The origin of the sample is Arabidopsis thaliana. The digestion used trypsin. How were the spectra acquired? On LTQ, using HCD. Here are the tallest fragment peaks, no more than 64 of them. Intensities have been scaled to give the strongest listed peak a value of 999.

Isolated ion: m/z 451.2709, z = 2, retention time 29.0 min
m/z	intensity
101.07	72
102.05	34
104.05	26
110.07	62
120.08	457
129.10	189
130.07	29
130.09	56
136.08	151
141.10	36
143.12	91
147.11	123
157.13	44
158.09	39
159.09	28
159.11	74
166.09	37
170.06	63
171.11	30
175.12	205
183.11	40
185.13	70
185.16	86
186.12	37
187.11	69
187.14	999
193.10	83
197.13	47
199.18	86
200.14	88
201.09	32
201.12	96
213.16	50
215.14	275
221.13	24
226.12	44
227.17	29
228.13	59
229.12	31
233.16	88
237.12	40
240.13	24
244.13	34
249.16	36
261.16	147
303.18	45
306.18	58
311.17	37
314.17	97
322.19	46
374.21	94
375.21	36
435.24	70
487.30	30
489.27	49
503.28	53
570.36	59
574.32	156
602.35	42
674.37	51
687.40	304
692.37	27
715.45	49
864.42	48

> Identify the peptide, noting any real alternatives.
TLLAELNK
Confidence in the match: 0.99

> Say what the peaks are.
m/z 187.14: a2
m/z 687.40: y6
m/z 215.14: b2
m/z 129.10: y1-H2O
m/z 574.32: y5
m/z 261.16: y2
m/z 147.11: y1
m/z 314.17: internal LAE
m/z 130.09: y1-NH3
m/z 503.28: y4
m/z 197.13: b2-H2O
m/z 244.13: y2-NH3
m/z 102.05: imm(E)

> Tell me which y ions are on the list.
y1, y2, y4, y5 and y6.

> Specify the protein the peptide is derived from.
GPN-loop GTPase 3 (C24_LOCUS17771, A0A5S9XS00), residues 229 to 236 (shared; other genes: 2).

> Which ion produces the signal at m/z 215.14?
Peak m/z 215.14 -> b2: the first 2 residues (TL), charge 1+.